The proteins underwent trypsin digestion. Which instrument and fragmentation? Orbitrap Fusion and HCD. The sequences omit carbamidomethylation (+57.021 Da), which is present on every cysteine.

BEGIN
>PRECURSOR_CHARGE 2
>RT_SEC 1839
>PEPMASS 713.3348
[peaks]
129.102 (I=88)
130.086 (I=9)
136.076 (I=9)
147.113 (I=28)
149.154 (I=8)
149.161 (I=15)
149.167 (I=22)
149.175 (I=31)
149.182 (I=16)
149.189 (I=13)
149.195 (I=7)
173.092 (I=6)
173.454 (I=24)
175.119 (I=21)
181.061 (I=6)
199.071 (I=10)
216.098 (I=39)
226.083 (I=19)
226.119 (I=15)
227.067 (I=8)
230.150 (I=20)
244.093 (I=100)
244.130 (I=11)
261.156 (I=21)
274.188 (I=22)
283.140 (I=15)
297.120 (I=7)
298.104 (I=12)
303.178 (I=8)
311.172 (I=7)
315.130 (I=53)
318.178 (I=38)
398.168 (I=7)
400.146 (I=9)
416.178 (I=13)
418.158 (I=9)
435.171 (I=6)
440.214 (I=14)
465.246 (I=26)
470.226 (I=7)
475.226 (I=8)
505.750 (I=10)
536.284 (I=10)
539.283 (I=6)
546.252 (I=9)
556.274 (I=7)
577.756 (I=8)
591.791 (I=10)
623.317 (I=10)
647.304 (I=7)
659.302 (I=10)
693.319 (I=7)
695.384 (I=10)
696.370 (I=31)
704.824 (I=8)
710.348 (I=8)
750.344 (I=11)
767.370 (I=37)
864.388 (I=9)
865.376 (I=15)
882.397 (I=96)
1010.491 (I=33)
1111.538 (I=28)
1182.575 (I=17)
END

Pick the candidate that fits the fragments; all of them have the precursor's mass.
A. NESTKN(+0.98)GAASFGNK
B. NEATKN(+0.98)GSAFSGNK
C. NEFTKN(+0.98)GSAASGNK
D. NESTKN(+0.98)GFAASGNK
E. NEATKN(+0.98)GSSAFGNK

Option E, NEATKN(+0.98)GSSAFGNK.

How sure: 99%
Peak identities: 129.102 = y1-H2O+ | 130.086 = y1-NH3+ | 147.113 = y1+ | 173.092 = AT internal | 216.098 = a2+ | 226.083 = b2-H2O+ | 227.067 = b2-NH3+ | 230.150 = TK internal | 244.093 = b2+ | 244.130 = y2-NH3+ | 261.156 = y2+ | 297.120 = b3-H2O+ | 298.104 = b3-NH3+ | 315.130 = b3+ | 318.178 = y3+ | 398.168 = b4-H2O+ | 416.178 = b4+ | 465.246 = y4+ | 505.750 = y10++ | 536.284 = y5+ | 556.274 = y11++ | 591.791 = y12++ | 623.317 = y6+ | 647.304 = y13-H2O++ | 659.302 = b6+ | 693.319 = y7-NH3+ | 704.824 = precursor-NH3++ | 710.348 = y7+ | 750.344 = y8-NH3+ | 767.370 = y8+ | 864.388 = y9-H2O+ | 865.376 = y9-NH3+ | 882.397 = y9+ | 1010.491 = y10+ | 1111.538 = y11+ | 1182.575 = y12+